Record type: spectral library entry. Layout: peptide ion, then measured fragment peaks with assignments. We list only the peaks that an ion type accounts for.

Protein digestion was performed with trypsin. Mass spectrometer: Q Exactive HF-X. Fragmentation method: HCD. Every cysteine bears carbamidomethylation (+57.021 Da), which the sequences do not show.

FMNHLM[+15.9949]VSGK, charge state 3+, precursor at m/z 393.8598
[84.081,318] (Imm-K-NH3)
[86.097,478] (Imm-L/I)
[104.053,121] (Imm-M)
[110.072,178] (Imm-H)
[120.081,999] (Imm-F)
[129.103,654] (y1-H2O+)
[130.086,114] (y1-NH3+)
[147.113,157] (y1+)
[204.137,49] (y2+)
[251.122,89] (a2+)
[291.167,69] (y3+)
[383.150,36] (MNH internal)
[419.234,36] (y8-CH4SO++)
[442.719,36] (y8-NH3++)
[451.231,66] (y8++)
[473.274,46] (y5-CH4SO+)
[484.752,55] (y9-CH4SO++)
[508.242,33] (y9-NH3++)
[516.752,59] (y9++)
[586.361,56] (y6-CH4SO+)
[650.356,47] (y6+)
P(correct): 99%